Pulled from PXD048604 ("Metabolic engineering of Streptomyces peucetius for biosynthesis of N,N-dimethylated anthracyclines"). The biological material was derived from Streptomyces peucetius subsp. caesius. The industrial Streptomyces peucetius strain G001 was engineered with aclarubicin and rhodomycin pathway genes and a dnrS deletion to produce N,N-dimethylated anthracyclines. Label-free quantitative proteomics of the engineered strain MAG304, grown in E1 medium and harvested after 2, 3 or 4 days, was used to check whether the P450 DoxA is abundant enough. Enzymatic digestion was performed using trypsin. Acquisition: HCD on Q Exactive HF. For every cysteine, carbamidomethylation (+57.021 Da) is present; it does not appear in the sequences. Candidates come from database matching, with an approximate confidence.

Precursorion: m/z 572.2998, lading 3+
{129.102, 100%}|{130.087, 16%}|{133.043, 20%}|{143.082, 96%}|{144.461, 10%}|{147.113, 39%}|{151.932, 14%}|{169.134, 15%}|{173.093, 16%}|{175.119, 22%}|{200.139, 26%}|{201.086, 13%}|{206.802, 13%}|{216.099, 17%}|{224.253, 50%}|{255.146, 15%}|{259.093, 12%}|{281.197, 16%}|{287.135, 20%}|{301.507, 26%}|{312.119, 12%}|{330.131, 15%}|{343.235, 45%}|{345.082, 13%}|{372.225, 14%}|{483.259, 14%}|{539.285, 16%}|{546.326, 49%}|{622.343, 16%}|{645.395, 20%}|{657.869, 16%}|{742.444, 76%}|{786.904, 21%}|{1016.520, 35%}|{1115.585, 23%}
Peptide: AAEEAKVNCPVSQALK 99%
Formula: C72H123N21O25S; Calculated monoisotopic mass: 1713.8720 Da; Precursor mass error: +3.3 ppm; Bonds covered: 9 of 15; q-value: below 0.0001
Peaks accounted for:
ion	m/z
y1-H2O	129.102
y1-NH3	130.087
immonium C(cam)	133.043
b2	143.082
y1	147.113
AE-CO internal	173.093
AK internal	200.139
AE internal	201.086
SQ internal	216.099
EE internal	259.093
SQA internal	287.135
AEE-H2O internal	312.119
AEE internal	330.131
PVSQA internal	483.259
y5	546.326
y11(2+)	622.343
y6	645.395
y12(2+)	657.869
y7	742.444
y14(2+)	786.904
y9	1016.520
y10	1115.585